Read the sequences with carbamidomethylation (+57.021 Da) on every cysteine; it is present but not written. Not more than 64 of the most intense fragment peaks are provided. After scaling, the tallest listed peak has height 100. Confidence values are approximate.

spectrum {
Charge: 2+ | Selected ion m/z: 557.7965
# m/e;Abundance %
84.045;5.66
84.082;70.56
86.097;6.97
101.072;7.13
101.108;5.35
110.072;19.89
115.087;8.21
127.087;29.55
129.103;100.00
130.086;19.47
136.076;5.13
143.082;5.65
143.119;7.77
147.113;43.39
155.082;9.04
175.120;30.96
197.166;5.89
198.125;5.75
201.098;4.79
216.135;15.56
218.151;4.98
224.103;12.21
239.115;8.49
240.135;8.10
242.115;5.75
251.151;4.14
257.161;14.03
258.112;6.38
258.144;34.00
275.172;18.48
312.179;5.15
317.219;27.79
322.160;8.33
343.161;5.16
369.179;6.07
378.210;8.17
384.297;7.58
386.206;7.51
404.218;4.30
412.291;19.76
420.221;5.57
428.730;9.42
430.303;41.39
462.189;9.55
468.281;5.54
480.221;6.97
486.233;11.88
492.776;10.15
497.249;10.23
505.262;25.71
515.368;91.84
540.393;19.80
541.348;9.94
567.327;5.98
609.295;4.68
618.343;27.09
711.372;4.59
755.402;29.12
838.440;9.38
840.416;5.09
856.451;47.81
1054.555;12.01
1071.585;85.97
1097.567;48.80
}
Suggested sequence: SK[Carbamyl]THLTEQK, 50%; [Carbamyl]-SKTHLTEQK, 35%
Precursor neutral mass: 1113.578 Da
Ions assigned under the best match: 147.11 (y(1)) | 275.17 (y(2)) | 404.22 (y(3)) | 505.26 (y(4)) | 618.34 (y(5)) | 755.40 (y(6)) | 378.21 (y(6)(2+)) | 856.45 (y(7)) | 428.73 (y(7)(2+)) | 497.25 (b(4)) | 711.37 (b(6)) | 840.42 (b(7)) | 129.10 (y(1)-18) | 130.09 (y(1)-17) | 257.16 (y(2)-18) | 258.14 (y(2)-17) | 386.21 (y(3)-18) | 838.44 (y(7)-18) | 420.22 (y(7)-17(2+)) | 242.12 (b(2)-17) | 343.16 (b(3)-17) | 480.22 (b(4)-17) | 84.05 (imm. E-18) | 84.08 (imm. K-17) | 86.10 (imm. L/I) | 101.07 (imm. Q) | 101.11 (imm. K) | 110.07 (imm. H)

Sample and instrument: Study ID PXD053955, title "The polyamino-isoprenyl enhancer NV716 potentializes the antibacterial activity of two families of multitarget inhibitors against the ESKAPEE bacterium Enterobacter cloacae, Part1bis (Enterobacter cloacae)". Derived from Enterobacter cloacae. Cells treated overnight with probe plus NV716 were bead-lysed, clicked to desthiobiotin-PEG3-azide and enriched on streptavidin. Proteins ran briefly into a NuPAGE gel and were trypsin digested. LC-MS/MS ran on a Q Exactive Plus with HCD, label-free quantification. Sample conditions: strain: ATCC 23355; material: cell lysate; extract: streptavidin enrichment of click-labelled proteins. The protein sample was treated with trypsin for digestion. Measured on Q Exactive Plus. Fragments with a clear isotope pattern were recalculated as singly charged ions.